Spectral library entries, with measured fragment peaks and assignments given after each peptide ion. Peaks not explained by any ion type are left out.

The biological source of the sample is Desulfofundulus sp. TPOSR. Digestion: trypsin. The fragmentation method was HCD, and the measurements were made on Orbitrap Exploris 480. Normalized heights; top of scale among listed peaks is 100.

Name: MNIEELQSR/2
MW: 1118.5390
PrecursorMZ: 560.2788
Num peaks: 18
101.072 6 imm(Q)
104.053 53 imm(M)
175.120 24 y_1
229.065 13 b_2-NH3
245.128 6 y_2-NH3
246.091 63 b_2
262.153 15 y_2
359.175 6 b_3
372.201 7 y_3-H2O
390.211 13 y_3
503.300 36 y_4
614.322 6 y_5-H2O
632.339 65 y_5
743.375 12 y_6-H2O
761.383 100 y_6
874.469 65 y_7
971.486 10 y_8-NH3
988.506 35 y_8
Reliability: high, 99%

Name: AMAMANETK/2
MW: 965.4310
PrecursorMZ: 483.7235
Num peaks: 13
104.053 12 imm(M)
129.103 21 y_1-H2O
147.113 9 y_1
175.091 83 a_2
203.086 49 b_2
248.163 8 y_2
274.123 14 b_3
474.221 5 y_4-NH3
491.246 9 y_4
562.286 37 y_5
693.327 38 y_6
764.364 100 y_7
895.411 5 y_8
Reliability: high, 99%

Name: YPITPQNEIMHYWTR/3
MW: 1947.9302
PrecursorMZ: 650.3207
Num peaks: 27
101.071 10 imm(Q)
102.056 11 imm(E)
104.054 11 imm(M)
110.072 20 imm(H)
136.077 51 imm(Y)
175.121 17 y_1
233.130 19 a_2
261.125 28 b_2
312.191 16 internal PIT
381.689 13 y_5++
462.247 11 y_3
469.209 14 internal PQNE
595.966 17 y_14+++
596.300 22 y_14+++ 13C
625.308 30 y_4
680.811 10 y_10-NH3++
689.317 11 y_10++
737.849 92 y_11++
738.351 100 y_11++ 13C
762.370 29 y_5
779.858 21 y_12-NH3++
788.357 49 y_12++
844.922 15 y_13++
893.415 40 y_6
1006.487 29 y_7
1249.601 13 y_9
1250.605 18 y_9 13C
Reliability: high, 99%